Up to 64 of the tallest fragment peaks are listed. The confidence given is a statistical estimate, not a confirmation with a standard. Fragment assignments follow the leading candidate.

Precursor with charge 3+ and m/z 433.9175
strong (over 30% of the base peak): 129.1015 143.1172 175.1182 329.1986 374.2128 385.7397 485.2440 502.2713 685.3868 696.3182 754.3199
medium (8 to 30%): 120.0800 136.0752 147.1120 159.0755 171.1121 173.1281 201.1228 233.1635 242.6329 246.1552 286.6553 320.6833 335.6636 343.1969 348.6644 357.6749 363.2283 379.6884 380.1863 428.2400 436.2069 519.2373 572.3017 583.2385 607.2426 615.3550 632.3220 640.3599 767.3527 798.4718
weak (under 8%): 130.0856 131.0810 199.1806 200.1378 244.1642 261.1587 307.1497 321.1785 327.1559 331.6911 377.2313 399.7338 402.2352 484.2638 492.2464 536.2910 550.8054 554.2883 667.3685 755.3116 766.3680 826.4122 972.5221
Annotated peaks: 175.1182 (y1) | 246.1552 (y2) | 374.2128 (y3) | 502.2713 (y4) | 615.3550 (y5) | 550.8054 (y9^2) | 200.1378 (b2) | 572.3017 (b5) | 286.6553 (b5^2) | 685.3868 (b6) | 343.1969 (b6^2) | 798.4718 (b7) | 399.7338 (b7^2) | 484.2638 (y4-H2O) | 485.2440 (y4-NH3) | 554.2883 (b5-H2O) | 667.3685 (b6-H2O) | 428.2400 (precursor-NH3^3)
Putative peptide: AKKEDLLQQAR (confidence 0.99)
Modified residues: none; Elemental formula: C55H98N18O18; Precursor mass error: +0.0 ppm; Matched intensity: 33%; Cleavages seen: 7 of 10; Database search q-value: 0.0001; Protein match: SWI/SNF-related matrix-associated actin-dependent regulator of chromatin subfamily A containing DEAD/H box 1 homolog (smrd-1, G5EDG2)

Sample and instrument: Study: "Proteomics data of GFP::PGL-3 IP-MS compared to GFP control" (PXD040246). The sample is from Caenorhabditis elegans. Sample conditions: material: embryos; treatment: heat stress (26 °C); extract: GFP-Trap immunoprecipitation. The digestion used trypsin. Instrument: Orbitrap Exploris 480 (fragmentation by HCD).